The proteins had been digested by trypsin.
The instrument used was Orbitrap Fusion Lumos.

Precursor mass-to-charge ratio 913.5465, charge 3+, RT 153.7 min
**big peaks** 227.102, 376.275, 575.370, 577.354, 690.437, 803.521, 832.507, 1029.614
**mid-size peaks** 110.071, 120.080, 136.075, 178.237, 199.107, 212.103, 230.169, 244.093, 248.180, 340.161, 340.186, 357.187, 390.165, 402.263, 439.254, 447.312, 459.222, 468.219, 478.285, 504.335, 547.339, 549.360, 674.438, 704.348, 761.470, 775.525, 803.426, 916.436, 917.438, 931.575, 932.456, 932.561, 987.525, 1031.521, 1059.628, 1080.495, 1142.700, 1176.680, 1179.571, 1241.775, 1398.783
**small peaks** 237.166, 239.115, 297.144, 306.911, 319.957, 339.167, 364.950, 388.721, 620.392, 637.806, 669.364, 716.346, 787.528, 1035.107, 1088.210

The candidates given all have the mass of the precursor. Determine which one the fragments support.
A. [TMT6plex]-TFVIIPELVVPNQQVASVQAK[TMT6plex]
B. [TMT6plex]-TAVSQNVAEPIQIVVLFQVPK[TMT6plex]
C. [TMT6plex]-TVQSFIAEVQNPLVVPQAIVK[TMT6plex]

[TMT6plex]-TFVIIPELVVPNQQVASVQAK[TMT6plex], labeled A.

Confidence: 0.99
Peaks accounted for: 120.080 imm F | 199.107 int PE-CO | 212.103 int PN | 227.102 int PE | 230.169 tag ion | 340.161 int PNQ | 340.186 int IPE | 376.275 y1 | 439.254 int PELV | 447.312 y2 | 468.219 int PNQQ | 478.285 b2 | 549.360 a3 | 575.370 y3 | 577.354 b3 | 674.438 y4 | 690.437 b4 | 761.470 y5 | 775.525 a5 | 803.521 b5 | 832.507 y6 | 931.575 y7 | 1029.614 b7 | 1059.628 y8 | 1142.700 b8 | 1241.775 b9 | 1398.783 y11